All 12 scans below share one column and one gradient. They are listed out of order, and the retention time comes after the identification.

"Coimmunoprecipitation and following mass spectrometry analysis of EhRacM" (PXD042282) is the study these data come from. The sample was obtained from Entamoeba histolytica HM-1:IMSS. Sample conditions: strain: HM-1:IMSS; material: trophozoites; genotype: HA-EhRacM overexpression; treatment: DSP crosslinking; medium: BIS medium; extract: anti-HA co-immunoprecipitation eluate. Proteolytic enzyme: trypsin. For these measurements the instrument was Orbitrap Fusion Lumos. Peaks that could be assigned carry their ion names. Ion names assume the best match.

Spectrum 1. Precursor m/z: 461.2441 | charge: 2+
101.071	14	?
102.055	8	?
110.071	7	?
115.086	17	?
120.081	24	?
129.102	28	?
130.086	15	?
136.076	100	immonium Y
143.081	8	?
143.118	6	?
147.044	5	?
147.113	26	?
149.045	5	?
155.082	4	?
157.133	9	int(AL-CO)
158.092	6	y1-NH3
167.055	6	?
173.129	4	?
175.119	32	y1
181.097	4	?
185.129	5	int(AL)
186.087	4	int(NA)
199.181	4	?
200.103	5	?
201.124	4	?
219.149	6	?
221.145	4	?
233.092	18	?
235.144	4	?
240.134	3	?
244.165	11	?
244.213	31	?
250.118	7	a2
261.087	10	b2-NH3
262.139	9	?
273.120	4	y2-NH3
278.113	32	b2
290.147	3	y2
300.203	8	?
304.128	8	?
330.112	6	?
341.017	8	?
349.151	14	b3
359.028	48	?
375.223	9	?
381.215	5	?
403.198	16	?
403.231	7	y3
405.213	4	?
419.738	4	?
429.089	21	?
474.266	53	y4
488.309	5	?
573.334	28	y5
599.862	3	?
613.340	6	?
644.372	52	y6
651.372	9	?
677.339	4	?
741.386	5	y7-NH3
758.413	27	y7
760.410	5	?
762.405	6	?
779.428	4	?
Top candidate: YNAVALDR
Chance of being right: 99%
Recorded at 38.5 min

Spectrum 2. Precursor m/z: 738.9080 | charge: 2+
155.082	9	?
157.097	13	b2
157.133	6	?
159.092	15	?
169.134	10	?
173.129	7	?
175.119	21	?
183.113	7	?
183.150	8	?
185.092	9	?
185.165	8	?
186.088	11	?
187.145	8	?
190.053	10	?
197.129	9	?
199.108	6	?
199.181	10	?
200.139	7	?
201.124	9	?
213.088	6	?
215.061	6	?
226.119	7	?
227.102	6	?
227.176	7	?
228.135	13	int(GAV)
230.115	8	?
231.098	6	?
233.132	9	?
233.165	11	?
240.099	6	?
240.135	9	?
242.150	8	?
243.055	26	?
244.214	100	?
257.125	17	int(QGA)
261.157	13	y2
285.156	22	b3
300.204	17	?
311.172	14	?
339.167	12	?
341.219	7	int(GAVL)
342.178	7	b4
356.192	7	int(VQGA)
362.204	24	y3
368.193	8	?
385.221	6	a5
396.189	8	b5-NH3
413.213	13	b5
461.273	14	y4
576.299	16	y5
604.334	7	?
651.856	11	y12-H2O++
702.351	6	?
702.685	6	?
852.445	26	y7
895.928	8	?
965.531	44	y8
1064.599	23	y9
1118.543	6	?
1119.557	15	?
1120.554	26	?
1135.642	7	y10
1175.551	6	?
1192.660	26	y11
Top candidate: GVQGAVLIYDVTNK
Chance of being right: 99%
Recorded at 66.6 min

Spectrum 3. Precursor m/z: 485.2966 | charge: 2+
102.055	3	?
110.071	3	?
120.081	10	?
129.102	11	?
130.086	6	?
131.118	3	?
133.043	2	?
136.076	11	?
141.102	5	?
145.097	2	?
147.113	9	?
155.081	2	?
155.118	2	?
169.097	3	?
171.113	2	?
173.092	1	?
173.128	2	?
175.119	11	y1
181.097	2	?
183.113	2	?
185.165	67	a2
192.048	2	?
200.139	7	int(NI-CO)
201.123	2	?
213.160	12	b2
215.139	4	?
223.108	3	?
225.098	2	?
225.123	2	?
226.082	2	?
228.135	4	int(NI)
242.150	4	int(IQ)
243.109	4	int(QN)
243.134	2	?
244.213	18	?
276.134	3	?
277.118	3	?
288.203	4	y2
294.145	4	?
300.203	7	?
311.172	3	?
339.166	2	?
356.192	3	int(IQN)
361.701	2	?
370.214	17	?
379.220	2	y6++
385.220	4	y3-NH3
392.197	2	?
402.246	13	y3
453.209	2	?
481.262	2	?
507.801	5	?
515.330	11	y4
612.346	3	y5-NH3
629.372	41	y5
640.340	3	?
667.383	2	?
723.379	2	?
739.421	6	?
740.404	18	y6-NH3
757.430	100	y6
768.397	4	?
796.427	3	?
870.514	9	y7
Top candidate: VIQNINLR
Chance of being right: 99%
Recorded at 44.7 min

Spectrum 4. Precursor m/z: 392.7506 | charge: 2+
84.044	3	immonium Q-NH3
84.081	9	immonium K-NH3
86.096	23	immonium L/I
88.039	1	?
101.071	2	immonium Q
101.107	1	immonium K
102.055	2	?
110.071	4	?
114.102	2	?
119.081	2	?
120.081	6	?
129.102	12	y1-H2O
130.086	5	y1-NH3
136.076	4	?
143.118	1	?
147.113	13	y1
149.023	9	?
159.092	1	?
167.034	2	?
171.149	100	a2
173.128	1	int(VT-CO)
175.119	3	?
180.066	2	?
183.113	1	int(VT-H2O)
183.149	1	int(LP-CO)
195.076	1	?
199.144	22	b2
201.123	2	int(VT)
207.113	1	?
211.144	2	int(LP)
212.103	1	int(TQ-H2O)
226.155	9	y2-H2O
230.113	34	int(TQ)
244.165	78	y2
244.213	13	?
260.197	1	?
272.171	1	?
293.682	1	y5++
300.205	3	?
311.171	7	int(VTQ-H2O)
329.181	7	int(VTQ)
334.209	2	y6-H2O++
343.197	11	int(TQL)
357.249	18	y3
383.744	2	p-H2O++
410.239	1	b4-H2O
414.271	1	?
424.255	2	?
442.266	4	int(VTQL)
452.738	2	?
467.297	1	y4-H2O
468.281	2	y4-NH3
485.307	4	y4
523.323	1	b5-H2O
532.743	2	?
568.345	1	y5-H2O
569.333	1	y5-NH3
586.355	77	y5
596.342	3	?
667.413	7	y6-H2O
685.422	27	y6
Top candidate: VVTQLPK
Chance of being right: 99%
Recorded at 34.5 min

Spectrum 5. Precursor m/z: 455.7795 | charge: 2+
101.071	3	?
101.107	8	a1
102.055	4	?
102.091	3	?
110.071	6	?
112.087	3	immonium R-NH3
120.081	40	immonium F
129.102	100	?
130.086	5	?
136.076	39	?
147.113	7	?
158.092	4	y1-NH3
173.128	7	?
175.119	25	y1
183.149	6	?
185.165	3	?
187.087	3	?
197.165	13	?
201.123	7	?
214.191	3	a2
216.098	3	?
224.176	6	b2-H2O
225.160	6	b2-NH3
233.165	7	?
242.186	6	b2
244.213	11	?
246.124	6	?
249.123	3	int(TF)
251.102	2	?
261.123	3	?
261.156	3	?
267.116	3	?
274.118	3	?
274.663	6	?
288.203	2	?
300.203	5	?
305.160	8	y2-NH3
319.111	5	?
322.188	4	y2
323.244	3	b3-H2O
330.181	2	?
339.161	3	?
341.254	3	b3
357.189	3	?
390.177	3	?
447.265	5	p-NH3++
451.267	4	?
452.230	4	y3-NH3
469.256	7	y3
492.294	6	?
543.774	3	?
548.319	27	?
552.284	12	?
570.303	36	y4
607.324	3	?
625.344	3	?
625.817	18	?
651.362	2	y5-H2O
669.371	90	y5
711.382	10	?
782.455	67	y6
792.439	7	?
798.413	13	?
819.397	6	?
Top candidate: KLVTFFR
Chance of being right: 99%
Probable second peptide in the scan: LSYPYIR [z=2] - b2 = 201.123; y2 = 288.203; y3 = 451.267; y4 = 548.319; y5 = 711.382; y6 = 798.413
Recorded at 53.8 min

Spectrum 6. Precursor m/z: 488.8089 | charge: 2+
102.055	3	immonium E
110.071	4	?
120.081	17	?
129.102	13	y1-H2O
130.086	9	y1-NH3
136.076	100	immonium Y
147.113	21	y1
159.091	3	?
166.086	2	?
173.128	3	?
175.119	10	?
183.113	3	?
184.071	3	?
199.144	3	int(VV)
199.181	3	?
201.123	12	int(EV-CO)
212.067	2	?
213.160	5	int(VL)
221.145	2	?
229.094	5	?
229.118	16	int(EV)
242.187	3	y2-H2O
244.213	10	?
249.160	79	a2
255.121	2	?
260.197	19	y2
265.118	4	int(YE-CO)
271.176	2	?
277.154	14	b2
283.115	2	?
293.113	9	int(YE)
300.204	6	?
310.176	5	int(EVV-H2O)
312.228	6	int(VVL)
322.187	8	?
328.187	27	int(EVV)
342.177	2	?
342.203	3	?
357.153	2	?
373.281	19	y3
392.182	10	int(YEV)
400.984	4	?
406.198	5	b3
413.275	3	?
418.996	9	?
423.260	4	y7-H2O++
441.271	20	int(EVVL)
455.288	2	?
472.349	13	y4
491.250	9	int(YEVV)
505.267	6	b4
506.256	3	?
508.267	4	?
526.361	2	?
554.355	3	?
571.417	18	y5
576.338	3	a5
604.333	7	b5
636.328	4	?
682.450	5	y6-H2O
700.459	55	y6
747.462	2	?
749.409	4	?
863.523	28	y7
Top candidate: LYEVVLIK
Chance of being right: 99%
Recorded at 64.5 min

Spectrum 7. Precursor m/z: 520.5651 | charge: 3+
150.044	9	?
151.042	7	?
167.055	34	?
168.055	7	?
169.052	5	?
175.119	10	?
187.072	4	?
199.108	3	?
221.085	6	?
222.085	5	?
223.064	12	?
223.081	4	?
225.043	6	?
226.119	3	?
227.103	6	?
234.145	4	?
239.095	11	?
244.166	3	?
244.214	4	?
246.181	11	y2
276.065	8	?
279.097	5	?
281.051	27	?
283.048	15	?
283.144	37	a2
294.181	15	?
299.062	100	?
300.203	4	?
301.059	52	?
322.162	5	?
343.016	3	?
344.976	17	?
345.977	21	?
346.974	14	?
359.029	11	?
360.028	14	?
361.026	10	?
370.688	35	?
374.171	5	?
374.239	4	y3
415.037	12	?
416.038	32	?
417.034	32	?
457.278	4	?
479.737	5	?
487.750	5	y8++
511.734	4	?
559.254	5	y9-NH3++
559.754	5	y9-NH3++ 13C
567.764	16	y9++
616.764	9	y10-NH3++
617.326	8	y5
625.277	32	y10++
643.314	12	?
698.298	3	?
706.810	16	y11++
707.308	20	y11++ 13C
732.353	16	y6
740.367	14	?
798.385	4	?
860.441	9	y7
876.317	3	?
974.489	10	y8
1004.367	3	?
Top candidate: FYDC[Carbamidomethyl]NKDNEQVK
Chance of being right: 99%
Recorded at 28.5 min

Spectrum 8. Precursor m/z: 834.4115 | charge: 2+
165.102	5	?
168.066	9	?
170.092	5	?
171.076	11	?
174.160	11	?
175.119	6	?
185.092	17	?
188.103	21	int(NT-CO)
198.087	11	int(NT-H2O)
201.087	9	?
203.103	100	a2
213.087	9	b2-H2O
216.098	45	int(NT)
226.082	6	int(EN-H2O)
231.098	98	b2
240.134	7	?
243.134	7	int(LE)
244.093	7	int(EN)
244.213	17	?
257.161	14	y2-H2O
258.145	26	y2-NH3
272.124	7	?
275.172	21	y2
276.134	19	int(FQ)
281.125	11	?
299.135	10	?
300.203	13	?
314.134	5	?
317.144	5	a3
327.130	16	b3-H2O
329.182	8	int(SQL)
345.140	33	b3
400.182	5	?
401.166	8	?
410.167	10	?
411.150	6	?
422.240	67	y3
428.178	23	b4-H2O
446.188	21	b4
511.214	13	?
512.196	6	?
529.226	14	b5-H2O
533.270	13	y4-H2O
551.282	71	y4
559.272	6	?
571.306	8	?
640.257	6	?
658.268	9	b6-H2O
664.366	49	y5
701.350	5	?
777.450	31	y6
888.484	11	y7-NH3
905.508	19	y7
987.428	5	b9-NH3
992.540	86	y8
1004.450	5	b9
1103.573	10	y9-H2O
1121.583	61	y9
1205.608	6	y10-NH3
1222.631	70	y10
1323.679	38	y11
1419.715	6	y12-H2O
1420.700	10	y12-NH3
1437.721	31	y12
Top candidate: TENTTESQLLEFQK
Chance of being right: 99%
Recorded at 58.7 min

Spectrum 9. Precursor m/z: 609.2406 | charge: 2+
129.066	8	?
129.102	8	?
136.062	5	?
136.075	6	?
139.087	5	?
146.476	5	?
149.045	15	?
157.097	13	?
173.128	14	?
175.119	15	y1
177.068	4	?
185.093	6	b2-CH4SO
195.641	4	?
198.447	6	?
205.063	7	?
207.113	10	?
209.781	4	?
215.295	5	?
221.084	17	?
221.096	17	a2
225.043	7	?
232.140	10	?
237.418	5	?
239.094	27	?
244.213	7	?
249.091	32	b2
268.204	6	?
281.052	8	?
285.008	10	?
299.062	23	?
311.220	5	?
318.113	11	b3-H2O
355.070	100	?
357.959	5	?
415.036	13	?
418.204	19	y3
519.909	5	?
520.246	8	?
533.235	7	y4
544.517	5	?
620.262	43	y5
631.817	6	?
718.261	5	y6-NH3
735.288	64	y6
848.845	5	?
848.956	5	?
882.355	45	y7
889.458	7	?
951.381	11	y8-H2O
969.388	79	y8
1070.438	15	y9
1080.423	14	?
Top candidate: M[Oxidation]TSFDSDNER
Chance of being right: 99%
Recorded at 26.7 min

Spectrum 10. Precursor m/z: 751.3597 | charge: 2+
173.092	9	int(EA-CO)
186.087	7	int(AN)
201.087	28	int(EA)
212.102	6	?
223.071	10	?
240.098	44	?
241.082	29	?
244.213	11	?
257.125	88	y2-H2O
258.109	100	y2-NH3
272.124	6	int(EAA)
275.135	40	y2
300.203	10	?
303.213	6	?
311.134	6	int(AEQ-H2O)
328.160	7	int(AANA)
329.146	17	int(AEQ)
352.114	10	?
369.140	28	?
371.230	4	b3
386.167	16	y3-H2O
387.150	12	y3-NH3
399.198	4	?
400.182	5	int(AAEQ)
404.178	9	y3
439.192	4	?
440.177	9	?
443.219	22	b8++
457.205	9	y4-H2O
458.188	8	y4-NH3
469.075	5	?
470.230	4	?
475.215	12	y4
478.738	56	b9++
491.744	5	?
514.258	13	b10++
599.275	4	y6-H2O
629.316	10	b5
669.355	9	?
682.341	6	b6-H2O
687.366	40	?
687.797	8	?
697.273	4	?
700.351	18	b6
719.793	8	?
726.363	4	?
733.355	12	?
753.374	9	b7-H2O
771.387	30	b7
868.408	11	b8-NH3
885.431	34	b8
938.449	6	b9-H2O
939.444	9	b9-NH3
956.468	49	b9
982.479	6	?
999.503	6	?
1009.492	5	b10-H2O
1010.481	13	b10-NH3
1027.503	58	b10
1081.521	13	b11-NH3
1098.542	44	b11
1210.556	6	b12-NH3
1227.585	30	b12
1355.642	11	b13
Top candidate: KLEEEAANAAAEQQ
Chance of being right: 99%
Recorded at 33.9 min

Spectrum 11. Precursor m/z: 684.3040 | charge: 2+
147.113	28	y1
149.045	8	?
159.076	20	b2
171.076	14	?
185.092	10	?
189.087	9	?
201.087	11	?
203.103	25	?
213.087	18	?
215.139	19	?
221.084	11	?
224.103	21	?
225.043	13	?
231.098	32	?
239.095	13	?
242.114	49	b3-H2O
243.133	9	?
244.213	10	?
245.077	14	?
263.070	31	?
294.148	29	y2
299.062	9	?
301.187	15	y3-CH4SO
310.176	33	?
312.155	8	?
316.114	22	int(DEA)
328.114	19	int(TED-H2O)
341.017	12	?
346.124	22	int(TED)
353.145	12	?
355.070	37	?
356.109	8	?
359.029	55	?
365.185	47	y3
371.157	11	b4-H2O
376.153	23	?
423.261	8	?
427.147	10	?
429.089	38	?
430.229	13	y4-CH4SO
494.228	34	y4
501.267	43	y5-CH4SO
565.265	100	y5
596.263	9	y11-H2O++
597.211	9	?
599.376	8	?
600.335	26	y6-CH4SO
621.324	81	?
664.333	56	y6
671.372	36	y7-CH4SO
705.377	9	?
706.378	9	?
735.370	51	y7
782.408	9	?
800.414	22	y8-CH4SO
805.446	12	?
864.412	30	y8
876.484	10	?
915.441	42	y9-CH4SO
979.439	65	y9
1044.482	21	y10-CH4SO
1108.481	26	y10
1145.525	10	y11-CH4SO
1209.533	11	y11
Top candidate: ASTEDEAVAEAM[Oxidation]K
Chance of being right: 99%
Recorded at 34.3 min

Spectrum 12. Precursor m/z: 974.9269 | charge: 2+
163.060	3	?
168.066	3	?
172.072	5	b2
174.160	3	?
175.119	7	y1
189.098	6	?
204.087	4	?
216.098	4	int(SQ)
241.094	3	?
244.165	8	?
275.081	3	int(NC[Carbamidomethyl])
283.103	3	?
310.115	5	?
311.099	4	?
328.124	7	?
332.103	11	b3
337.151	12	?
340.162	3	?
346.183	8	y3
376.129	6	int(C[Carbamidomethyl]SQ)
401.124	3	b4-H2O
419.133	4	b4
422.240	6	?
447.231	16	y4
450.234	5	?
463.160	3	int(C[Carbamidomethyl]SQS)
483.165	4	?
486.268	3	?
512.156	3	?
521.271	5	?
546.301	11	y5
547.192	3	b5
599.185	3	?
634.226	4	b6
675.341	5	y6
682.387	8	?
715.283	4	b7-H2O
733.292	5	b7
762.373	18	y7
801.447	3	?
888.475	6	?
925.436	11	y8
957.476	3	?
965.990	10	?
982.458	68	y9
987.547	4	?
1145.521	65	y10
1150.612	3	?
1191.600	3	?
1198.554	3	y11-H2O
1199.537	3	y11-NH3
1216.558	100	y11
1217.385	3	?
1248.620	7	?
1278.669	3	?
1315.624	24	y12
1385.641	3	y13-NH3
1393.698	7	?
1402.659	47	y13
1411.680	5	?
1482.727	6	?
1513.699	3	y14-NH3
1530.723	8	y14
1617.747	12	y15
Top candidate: GNC[Carbamidomethyl]SQSVAYGYSEVTGNR
Chance of being right: 99%
Recorded at 51.2 min